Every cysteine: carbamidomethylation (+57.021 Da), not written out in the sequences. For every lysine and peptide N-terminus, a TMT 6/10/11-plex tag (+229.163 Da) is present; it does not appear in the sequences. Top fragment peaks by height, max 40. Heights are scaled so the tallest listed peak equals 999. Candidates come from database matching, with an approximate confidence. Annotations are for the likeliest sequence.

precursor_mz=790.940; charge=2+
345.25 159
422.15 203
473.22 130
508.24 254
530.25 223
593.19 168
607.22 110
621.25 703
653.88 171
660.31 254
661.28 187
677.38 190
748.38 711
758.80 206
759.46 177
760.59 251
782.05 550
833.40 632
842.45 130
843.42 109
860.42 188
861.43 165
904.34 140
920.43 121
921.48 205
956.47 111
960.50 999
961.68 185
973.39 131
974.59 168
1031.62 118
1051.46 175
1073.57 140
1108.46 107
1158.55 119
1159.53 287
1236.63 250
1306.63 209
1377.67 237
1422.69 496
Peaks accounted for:
345.25 → b1
473.22 → y2
508.24 → b2
530.25 → y3
593.19 → a3
621.25 → b3
660.31 → y4-NH3
677.38 → y4
748.38 → y5
782.05 → parent-H2O 2+
833.40 → b5
904.34 → b6
960.50 → y7
961.68 → y7 isotope
1051.46 → b7
1073.57 → y8
1108.46 → b8
1236.63 → y9
Call: DYLPDAFGPK
Probability: 0.99
PTMs: only the fixed ones | Molecular formula: C69[13C]8H115N13[15N]2O20 | Calculated mass: 1579.8652 Da | Intensity explained: 59% | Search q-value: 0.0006 | Taxon: Escherichia coli | Precursor neutral mass: 1579.865 Da

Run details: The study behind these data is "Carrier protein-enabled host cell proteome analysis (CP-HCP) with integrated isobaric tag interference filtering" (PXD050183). Organism of origin: Escherichia coli. The sample: strain: DH5-alpha; material: cell lysate digest; medium: LB broth. Enzymatic digestion was performed using trypsin. Fragmentation by CID; spectra measured on Orbitrap Fusion. Expect fragment mass errors of up to 0.5 m/z.